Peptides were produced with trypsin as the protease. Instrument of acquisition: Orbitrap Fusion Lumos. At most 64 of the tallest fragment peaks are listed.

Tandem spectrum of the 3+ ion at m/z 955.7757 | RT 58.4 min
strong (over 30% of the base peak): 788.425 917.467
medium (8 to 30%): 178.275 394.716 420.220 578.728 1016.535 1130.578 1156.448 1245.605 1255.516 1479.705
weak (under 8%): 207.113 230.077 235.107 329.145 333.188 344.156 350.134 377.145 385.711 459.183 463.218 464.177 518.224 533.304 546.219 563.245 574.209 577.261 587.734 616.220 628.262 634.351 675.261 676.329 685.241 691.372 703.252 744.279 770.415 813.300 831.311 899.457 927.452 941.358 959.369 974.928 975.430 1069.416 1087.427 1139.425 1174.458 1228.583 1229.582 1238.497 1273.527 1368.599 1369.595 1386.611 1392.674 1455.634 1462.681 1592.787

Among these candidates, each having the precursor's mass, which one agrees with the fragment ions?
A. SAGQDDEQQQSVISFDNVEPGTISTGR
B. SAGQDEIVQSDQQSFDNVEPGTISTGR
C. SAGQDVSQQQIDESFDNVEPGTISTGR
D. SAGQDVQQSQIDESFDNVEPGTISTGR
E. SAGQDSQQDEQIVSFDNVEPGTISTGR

A, which is SAGQDDEQQQSVISFDNVEPGTISTGR. Totals of matched b and y ions: 24 for A, 16 for B, 16 for C, 16 for D and 18 for E.

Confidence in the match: high
Fragment annotation:
y8 788.425
y9 917.467
y14 1479.705
y4 420.220
y12 1245.605
y8^2 394.716
y11 1130.578
y10 1016.535
b12-H2O 1255.516
b11-H2O 1156.448
b13 1386.611
b12 1273.527
b9 959.369
y9-H2O 899.457
y5 533.304
b8 831.311
y7 691.372
b10 1087.427
y13 1392.674
b11 1174.458
y15 1592.787
y14-NH3 1462.681
SFDN internal 464.177
b13-NH3 1369.595
SF-CO internal 207.113
ISFD internal 463.218
b8-H2O 813.300
y8-H2O^2 385.711
y6 634.351
y3 333.188
b9-H2O 941.358
b4 344.156
SF internal 235.107
y8-H2O 770.415
SFD internal 350.134
b13-H2O 1368.599
DN internal 230.077
b5 459.183
b7-H2O 685.241
b6 574.209
b10-H2O 1069.416
b14-H2O 1455.634
y12-NH3 isotope 1229.582
y12-NH3 1228.583
b7 703.252
a6 546.219
a7 675.261
FDN internal 377.145
DNV internal 329.145